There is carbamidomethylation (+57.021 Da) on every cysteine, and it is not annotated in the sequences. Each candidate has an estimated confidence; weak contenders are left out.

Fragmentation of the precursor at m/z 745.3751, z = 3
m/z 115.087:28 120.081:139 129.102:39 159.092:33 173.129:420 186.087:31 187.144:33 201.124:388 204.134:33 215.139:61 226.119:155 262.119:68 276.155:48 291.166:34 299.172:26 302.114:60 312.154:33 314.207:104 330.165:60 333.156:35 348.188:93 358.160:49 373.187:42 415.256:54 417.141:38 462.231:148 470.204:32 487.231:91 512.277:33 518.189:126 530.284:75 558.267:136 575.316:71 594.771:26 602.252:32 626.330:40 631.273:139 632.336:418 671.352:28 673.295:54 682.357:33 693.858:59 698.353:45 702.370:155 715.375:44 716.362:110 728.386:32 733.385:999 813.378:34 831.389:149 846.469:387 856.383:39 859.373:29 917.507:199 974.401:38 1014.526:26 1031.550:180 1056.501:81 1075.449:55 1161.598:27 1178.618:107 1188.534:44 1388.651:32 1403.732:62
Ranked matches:
- TVITDWDPQFNAITGLNGSGK (99%)
Modifications: none
Formula: C99H152N26O33
Theoretical neutral mass: 2233.1015 Da
Mass error: +0.9 ppm
Source protein: Structural maintenance of chromosomes protein 2 (SMC2, P38989)
Residues: 18-38
Organism: Saccharomyces cerevisiae
Neutral mass: 2233.103 Da
Explained peaks:
m/z 115.087:28 [n/a] 120.081:139 [immonium F] 129.102:39 [y1-H2O] 159.092:33 [immonium W] 173.129:420 [a2] 186.087:31 [internal NA] 187.144:33 [internal IT-CO] 201.124:388 [b2] 204.134:33 [y2] 215.139:61 [internal IT] 226.119:155 [internal PQ] 262.119:68 [internal FN] 276.155:48 [n/a] 291.166:34 [y3] 299.172:26 [internal NAI] 302.114:60 [internal DW] 312.154:33 [internal ITD-H2O] 314.207:104 [b3] 330.165:60 [internal ITD] 333.156:35 [internal FNA] 348.188:93 [y4] 358.160:49 [n/a] 373.187:42 [internal PQF] 415.256:54 [b4] 417.141:38 [internal DWD] 462.231:148 [y5] 470.204:32 [n/a] 487.231:91 [internal PQFN] 512.277:33 [b5-H2O] 518.189:126 [internal TDWD] 530.284:75 [b5] 558.267:136 [internal PQFNA] 575.316:71 [y6] 594.771:26 [n/a] 602.252:32 [n/a] 626.330:40 [n/a] 631.273:139 [n/a] 632.336:418 [y7] 671.352:28 [internal PQFNAI] 673.295:54 [n/a] 682.357:33 [n/a] 693.858:59 [y14-NH3 2+] 698.353:45 [b6-H2O] 702.370:155 [y14 2+] 715.375:44 [y8-H2O] 716.362:110 [b6] 728.386:32 [n/a] 733.385:999 [y8] 813.378:34 [b7-H2O] 831.389:149 [b7] 846.469:387 [y9] 856.383:39 [n/a] 859.373:29 [n/a] 917.507:199 [y10] 974.401:38 [n/a] 1014.526:26 [y11-NH3] 1031.550:180 [y11] 1056.501:81 [b9] 1075.449:55 [n/a] 1161.598:27 [y12-NH3] 1178.618:107 [y12] 1188.534:44 [n/a] 1388.651:32 [b12] 1403.732:62 [y14]

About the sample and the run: organism=Saccharomyces cerevisiae. Purified proteins crosslinked with BS3 (or EDC/NHS), resolved by SDS-PAGE, bands reduced, alkylated, digested with GluC plus trypsin or trypsin only; EASY-Spray 50 cm C18 nanoLC, Orbitrap Fusion Lumos, high/high MS and MS2 in Orbitrap. The sample: material: recombinant full-length Sgo1 with condensin holo-complex; treatment: BS3 crosslinking; extract: gel band, GluC then trypsin digest. Proteins were digested with trypsin. Measurements were performed with Orbitrap Fusion Lumos as the instrument.